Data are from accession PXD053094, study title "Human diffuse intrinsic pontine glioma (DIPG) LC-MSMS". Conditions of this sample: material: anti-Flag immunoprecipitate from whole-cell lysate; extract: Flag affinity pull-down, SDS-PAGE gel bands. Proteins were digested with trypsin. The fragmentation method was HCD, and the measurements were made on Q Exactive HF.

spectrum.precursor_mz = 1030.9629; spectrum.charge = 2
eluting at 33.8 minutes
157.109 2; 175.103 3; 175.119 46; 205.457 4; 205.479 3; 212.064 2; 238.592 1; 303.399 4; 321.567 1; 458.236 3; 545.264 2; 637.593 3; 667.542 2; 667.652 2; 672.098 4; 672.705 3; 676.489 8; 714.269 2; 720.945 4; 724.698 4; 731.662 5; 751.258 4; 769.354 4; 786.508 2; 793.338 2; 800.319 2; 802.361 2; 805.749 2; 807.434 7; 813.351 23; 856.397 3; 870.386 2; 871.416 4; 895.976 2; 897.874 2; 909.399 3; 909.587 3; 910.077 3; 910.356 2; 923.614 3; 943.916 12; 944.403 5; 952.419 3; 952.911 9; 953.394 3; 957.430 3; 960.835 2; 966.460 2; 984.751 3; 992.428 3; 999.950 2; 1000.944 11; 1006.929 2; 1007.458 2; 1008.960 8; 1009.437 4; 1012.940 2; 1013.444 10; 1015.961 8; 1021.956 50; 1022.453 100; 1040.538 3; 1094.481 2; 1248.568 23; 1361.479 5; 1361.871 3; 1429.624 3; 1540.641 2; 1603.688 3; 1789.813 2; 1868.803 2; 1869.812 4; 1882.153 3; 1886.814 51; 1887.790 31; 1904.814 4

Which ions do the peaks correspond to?
* 175.119 = y1 +R
* 458.236 = y4 +PAD
* 545.264 = y5 +S
* 769.354 = y7 +HS
* 856.397 = y8 +S
* 957.430 = y9 +T
* 1094.481 = y10 +H
* 1248.568 = y12 +GP
* 909.399 = y16 2+
* 1904.814 = y17 +S
* 952.911 = y17 2+
* 813.351 = b6
* 870.386 = b7 +G
* 1429.624 = b12
* 1603.688 = b14 +SS
* 802.361 = b14 2+
* 1886.814 = b17 +PAD
* 943.916 = b17 2+
* 157.109 = y1-H2O
* 1887.790 = y17-NH3
* 944.403 = y17-NH3 2+
* 793.338 = b14-H2O 2+
* 1868.803 = b17-H2O
* 1869.812 = b17-NH3
* 1021.956 = p-H2O 2+
* 1022.453 = p-NH3 2+

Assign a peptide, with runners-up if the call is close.
  RSNYYEGPHTSHSSPADR (0.99)

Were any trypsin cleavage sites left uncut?
Missed after R1; count 1.

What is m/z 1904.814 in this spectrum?
The peak at m/z 1904.814 is assigned to y17, which represents the last 17 residues (SNYYEGPHTSHSSPADR), charge 1+.

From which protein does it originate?
Isoform 3 of NTF2-related export protein 2 (NXT2, Q9NPJ8-3), residues 19 to 36.

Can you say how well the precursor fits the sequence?
Theoretical m/z = 1030.9621, thus error = +0.8 ppm.